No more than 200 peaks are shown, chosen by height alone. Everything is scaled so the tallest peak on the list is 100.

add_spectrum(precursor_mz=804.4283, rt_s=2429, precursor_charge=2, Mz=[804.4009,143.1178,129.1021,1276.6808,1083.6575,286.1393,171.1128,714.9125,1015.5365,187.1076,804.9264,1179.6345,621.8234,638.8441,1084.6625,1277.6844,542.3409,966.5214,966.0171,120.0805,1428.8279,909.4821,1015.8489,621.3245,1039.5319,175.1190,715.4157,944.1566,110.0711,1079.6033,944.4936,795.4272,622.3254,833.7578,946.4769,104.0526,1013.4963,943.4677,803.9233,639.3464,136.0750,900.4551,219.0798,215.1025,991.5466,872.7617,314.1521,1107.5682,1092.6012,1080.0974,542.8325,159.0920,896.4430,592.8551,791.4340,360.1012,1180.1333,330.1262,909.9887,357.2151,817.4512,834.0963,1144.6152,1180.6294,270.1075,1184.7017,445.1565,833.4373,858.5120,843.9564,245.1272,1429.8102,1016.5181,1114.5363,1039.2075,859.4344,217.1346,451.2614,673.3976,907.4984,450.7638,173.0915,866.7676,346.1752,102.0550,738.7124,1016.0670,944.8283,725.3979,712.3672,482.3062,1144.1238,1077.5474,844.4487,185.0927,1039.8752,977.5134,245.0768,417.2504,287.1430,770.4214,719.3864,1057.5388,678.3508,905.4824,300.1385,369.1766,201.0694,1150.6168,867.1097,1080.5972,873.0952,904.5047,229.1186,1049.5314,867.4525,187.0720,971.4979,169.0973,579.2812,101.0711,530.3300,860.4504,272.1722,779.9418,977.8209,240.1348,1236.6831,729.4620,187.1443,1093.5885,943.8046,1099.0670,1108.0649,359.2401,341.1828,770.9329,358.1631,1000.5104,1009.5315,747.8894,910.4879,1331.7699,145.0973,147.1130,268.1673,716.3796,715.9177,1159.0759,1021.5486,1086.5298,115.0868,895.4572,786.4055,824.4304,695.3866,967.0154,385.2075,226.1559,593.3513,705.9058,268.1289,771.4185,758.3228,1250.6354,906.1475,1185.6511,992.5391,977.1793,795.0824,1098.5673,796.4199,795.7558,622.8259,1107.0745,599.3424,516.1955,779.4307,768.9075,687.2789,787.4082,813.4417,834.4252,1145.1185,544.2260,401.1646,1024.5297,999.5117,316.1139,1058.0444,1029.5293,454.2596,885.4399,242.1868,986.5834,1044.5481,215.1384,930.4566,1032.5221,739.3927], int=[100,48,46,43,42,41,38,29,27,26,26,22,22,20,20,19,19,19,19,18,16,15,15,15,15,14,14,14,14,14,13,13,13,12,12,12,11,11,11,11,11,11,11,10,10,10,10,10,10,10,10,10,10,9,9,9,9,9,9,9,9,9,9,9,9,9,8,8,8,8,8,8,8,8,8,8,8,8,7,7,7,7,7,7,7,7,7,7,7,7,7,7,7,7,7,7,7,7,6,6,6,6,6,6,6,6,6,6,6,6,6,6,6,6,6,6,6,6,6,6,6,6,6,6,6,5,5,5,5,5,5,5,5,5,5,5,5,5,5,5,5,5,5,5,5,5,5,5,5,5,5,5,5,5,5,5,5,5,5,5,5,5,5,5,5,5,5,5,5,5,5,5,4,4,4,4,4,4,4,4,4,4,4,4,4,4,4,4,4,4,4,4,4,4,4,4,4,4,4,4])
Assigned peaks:
104.0526 → imm. M
129.1021 → y1-H2O
147.1130 → y1
201.0694 → b2-H2O
219.0798 → b2
314.1521 → b3-H2O
579.2812 → y5
638.8441 → y12 2+
639.3464 → y12 2+ isotope
678.3508 → y6
695.3866 → y13 2+
791.4340 → y7
795.4272 → prec-H2O 2+
904.5047 → y8
991.5466 → y9
1092.6012 → y10
1179.6345 → y11
1180.6294 → y11 isotope
1276.6808 → y12
1277.6844 → y12 isotope
Sequences that fit: {"MSIPSTSLLVDSMVK": 0.90}
Explained intensity: 15%; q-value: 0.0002; Measured neutral mass: 1606.842 Da; Residues whose order the peaks leave open: M1-S2, D11-V14
Another precursor seems to contribute: VADVDDELAEKVLMEEPFTPKELKEAIR, charge 4, m/z 804.42; its peaks: b2 171.1128, y1 175.1190, b3 286.1393, y3 359.2401, b4 385.2075, y6 729.4620, y9 1083.6575, y10 1184.7017, y11 1331.7699, y12 1428.8279

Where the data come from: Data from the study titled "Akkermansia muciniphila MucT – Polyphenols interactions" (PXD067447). The sample was taken from Akkermansia muciniphila ATCC BAA-835. Recorded for this sample: strain: MucT (ATCC BAA-835); material: cells; medium: basal medium; treatment: vehicle control; time: 21 h. Digestion of the proteins employed trypsin. Peptides were fragmented with HCD and the spectra were recorded on Orbitrap Exploris 480.